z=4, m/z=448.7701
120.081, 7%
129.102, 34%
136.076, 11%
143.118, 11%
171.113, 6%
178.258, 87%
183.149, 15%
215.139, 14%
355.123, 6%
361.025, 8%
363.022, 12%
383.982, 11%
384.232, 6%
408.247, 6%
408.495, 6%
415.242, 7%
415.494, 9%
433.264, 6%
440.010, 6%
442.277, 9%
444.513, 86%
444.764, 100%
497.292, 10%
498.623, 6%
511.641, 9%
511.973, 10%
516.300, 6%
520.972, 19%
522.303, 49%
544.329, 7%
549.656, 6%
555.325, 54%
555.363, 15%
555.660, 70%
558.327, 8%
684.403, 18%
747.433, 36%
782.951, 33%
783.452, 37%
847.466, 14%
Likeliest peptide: KVASFRKKYELRAPV (prob. 0.99)
Modified residues: none | Cleavages seen: 8 of 14 | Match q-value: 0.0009 | From protein: Phosphatidylethanolamine-binding protein 1 (PEBP1, P30086) | Observed mass: 1791.051 Da | Stretches of unproven order: S4-K8, R12-A13, P14-V15
Fragment matches:
444.764  parent-NH3^4+i
444.513  parent-NH3^4
555.660  y14^3+i
555.325  y14^3
522.303  y13^3
783.452  y13^2+i
747.433  y12^2
782.951  y13^2
684.403  y6
555.363  y5
847.466  y7
215.139  y2
143.118  int. VA-CO
136.076  immonium Y
442.277  y4
120.081  immonium F
171.113  int. VA
498.623  y12^3

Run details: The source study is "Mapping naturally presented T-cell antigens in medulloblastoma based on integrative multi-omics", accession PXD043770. Taxonomy: Homo sapiens. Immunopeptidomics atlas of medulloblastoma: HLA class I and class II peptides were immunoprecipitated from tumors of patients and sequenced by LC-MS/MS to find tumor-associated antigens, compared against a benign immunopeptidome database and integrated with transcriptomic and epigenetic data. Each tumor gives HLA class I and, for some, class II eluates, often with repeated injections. Sample details: material: brain tumor tissue; clinical group: medulloblastoma; extract: HLA class II immunoprecipitation (Tü39 and L243). No enzymatic digestion preceded the measurement of these peptides. Instrument: Orbitrap Fusion Lumos, HCD.